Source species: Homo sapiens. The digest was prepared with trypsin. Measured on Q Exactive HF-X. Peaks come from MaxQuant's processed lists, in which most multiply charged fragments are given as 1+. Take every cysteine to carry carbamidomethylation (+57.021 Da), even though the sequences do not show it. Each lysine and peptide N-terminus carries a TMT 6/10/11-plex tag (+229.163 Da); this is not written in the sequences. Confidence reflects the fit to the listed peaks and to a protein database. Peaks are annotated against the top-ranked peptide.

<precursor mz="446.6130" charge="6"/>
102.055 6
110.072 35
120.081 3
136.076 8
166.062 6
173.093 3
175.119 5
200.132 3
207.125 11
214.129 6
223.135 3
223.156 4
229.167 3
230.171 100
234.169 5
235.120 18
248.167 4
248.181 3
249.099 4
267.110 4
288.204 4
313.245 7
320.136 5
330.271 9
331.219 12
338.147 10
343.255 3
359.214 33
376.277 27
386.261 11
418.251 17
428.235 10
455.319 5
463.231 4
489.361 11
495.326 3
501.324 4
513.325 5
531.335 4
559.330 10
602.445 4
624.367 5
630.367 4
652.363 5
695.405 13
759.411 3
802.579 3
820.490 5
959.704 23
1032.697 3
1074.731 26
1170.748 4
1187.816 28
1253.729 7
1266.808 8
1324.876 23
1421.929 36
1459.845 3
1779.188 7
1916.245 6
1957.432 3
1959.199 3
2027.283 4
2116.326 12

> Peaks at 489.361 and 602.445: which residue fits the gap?
The interval measures 113.084 and matches leucine or isoleucine (L/I), residue mass 113.084.

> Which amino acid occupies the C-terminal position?
Lysine (K).

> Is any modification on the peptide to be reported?
No modifications to list.

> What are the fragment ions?
  376.277 y1 +K
  489.361 y2 +L
  602.445 y3 +L
  959.704 y4 +K
  1074.731 y5 +D
  1187.816 y6 +I
  1324.876 y7 +H
  1421.929 y8 +P
  1779.188 y9 +K
  1916.245 y10 +H
  2116.326 y12 +AE
  359.214 b1 +E
  559.330 b3 +SI
  630.367 b4 +A
  759.411 b5 +E
  1253.729 b7 +HK
  2027.283 y11-H2O
  428.235 b2-H2O
  331.219 a1
  418.251 a2
  531.335 a3
  207.125 int PH-CO
  235.120 int PH
  249.099 int EH-H2O
  267.110 int EH
  320.136 int AEH-H2O
  338.147 int AEH
  455.319 int KP
  463.231 int PHID
  495.326 int HK
  624.367 int EHK
  695.405 int AEHK
  820.490 int PHIDK
  102.055 imm. E
  110.072 imm. H
  230.171 cleaved tag

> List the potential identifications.
  ESIAEHKPHIDKLLK, confident, 99%

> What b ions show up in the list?
b1, b3, b4, b5 and b7.